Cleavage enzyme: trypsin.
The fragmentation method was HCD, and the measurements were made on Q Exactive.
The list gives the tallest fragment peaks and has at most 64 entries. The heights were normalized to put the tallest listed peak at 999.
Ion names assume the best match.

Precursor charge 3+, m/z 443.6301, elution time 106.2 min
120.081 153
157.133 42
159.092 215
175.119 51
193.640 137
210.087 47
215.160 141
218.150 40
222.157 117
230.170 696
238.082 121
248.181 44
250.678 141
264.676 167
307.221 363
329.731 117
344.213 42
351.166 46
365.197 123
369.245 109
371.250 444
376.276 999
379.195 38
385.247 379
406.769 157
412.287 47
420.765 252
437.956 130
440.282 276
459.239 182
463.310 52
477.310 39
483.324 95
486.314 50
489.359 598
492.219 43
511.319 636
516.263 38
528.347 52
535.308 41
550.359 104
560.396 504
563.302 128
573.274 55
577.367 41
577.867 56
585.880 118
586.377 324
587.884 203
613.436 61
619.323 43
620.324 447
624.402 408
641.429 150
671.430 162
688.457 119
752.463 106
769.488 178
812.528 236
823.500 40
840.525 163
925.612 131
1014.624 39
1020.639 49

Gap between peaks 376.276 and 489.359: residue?
The spacing of 113.083 matches leucine or isoleucine (L/I), whose residue mass is 113.084.

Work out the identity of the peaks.
376.276 [y1] | 489.359 [y2] | 560.396 [y3] | 688.457 [y4] | 193.640 [b1^2] | 528.347 [b3] | 264.676 [b3^2] | 641.429 [b4] | 769.488 [b5] | 385.247 [b5^2] | 840.525 [b6] | 420.765 [b6^2] | 477.310 [b7^2] | 671.430 [y4-NH3] | 440.282 [b2-NH3] | 511.319 [b3-NH3] | 624.402 [b4-NH3] | 752.463 [b5-NH3] | 823.500 [b6-NH3] | 613.436 [a4] | 812.528 [a6] | 437.956 [precursor-NH3^3] | 230.170 [cleaved tag]

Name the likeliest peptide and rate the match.
1) (tmt)-RAALQALK(tmt) [firm]

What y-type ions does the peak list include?
y1, y2, y3 and y4.

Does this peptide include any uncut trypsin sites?
missed=1; after R1.